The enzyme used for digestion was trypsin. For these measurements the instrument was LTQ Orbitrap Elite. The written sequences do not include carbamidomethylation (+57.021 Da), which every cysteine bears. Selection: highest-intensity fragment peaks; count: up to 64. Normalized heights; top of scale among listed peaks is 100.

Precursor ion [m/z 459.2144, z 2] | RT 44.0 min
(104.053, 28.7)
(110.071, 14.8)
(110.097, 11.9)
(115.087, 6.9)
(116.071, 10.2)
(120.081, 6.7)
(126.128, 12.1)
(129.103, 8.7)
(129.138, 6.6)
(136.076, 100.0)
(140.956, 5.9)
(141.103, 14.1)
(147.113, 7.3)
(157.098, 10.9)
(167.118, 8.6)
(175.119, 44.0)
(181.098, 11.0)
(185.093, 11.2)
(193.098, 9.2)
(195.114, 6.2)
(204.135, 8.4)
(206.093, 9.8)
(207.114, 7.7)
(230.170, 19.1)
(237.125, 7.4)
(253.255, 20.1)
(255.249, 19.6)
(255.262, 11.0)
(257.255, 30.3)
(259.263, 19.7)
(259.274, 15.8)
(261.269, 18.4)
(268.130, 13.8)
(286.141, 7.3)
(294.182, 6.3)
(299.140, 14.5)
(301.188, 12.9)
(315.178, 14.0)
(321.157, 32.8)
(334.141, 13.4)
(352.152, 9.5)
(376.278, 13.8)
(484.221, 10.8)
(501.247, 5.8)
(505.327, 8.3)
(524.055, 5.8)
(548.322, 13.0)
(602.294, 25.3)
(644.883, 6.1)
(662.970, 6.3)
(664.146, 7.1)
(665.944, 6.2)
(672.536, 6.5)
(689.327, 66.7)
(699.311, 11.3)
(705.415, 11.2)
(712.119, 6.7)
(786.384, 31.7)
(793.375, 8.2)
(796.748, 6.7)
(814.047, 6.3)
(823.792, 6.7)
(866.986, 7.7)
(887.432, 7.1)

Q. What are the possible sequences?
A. MPSTYYR (confidence 98%)

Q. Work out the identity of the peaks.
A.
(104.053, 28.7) [Imm-M]
(110.071, 14.8) [unassigned]
(110.097, 11.9) [unassigned]
(115.087, 6.9) [unassigned]
(116.071, 10.2) [unassigned]
(120.081, 6.7) [unassigned]
(126.128, 12.1) [unassigned]
(129.103, 8.7) [unassigned]
(129.138, 6.6) [unassigned]
(136.076, 100.0) [Imm-Y]
(140.956, 5.9) [unassigned]
(141.103, 14.1) [unassigned]
(147.113, 7.3) [unassigned]
(157.098, 10.9) [unassigned]
(167.118, 8.6) [unassigned]
(175.119, 44.0) [y1]
(181.098, 11.0) [unassigned]
(185.093, 11.2) [unassigned]
(193.098, 9.2) [unassigned]
(195.114, 6.2) [unassigned]
(204.135, 8.4) [unassigned]
(206.093, 9.8) [unassigned]
(207.114, 7.7) [unassigned]
(230.170, 19.1) [unassigned]
(237.125, 7.4) [unassigned]
(253.255, 20.1) [unassigned]
(255.249, 19.6) [unassigned]
(255.262, 11.0) [unassigned]
(257.255, 30.3) [unassigned]
(259.263, 19.7) [unassigned]
(259.274, 15.8) [unassigned]
(261.269, 18.4) [unassigned]
(268.130, 13.8) [internal PST-H2O]
(286.141, 7.3) [internal PST]
(294.182, 6.3) [unassigned]
(299.140, 14.5) [unassigned]
(301.188, 12.9) [unassigned]
(315.178, 14.0) [unassigned]
(321.157, 32.8) [y2-NH3]
(334.141, 13.4) [internal STY-H2O]
(352.152, 9.5) [internal STY]
(376.278, 13.8) [unassigned]
(484.221, 10.8) [y3-NH3]
(501.247, 5.8) [y3]
(505.327, 8.3) [unassigned]
(524.055, 5.8) [unassigned]
(548.322, 13.0) [unassigned]
(602.294, 25.3) [y4]
(644.883, 6.1) [unassigned]
(662.970, 6.3) [unassigned]
(664.146, 7.1) [unassigned]
(665.944, 6.2) [unassigned]
(672.536, 6.5) [unassigned]
(689.327, 66.7) [y5]
(699.311, 11.3) [unassigned]
(705.415, 11.2) [unassigned]
(712.119, 6.7) [unassigned]
(786.384, 31.7) [y6]
(793.375, 8.2) [unassigned]
(796.748, 6.7) [unassigned]
(814.047, 6.3) [unassigned]
(823.792, 6.7) [unassigned]
(866.986, 7.7) [unassigned]
(887.432, 7.1) [unassigned]

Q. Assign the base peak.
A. The peak at m/z 136.076 is Imm-Y: the immonium ion of tyrosine.

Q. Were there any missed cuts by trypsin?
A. None present.

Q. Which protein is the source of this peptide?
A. Heterogeneous nuclear ribonucleoprotein K (MGAL_10B008791, A0A8B6C9W7), residues 434 to 440.

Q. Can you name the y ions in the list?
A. y1, y3, y4, y5 and y6.